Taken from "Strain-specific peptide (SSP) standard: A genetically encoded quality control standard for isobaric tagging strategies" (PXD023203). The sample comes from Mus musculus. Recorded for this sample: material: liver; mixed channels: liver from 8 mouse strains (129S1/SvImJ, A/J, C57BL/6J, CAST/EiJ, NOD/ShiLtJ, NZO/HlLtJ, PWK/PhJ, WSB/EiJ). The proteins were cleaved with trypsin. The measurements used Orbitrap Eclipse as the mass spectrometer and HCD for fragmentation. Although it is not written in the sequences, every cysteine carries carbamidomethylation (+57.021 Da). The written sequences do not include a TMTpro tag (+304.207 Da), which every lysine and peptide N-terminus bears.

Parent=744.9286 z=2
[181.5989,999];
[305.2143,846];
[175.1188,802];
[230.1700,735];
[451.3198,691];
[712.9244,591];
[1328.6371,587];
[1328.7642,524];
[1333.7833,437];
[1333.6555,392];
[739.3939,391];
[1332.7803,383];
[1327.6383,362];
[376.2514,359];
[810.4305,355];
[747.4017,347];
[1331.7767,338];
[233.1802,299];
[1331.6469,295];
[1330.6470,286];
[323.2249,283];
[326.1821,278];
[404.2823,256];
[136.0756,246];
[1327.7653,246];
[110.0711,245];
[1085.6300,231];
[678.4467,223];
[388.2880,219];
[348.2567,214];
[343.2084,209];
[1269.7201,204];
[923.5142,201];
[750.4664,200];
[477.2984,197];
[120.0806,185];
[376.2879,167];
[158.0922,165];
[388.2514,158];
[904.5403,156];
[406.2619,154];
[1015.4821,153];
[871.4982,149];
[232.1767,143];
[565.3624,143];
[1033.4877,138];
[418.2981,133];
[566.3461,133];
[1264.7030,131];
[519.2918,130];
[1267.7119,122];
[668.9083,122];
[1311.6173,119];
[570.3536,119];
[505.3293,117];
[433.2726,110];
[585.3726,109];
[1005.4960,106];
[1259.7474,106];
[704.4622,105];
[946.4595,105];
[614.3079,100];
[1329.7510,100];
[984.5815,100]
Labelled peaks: 120.08 [Imm-F] | 305.21 [tag ion] | 348.26 [a1] | 376.25 [b1] | 451.32 [y1] | 477.30 [b2] | 566.35 [y2] | 739.39 [b4] | 750.47 [y4] | 810.43 [b5] | 923.51 [b6]
Peptide call: ATFDAIS(fo)K (very likely, 90%)
Mods: formylation on S7 | Elemental formula: C55[13C]14H111N11[15N]4O20 | Explained intensity: 22% | Order taken from the database: F3-D4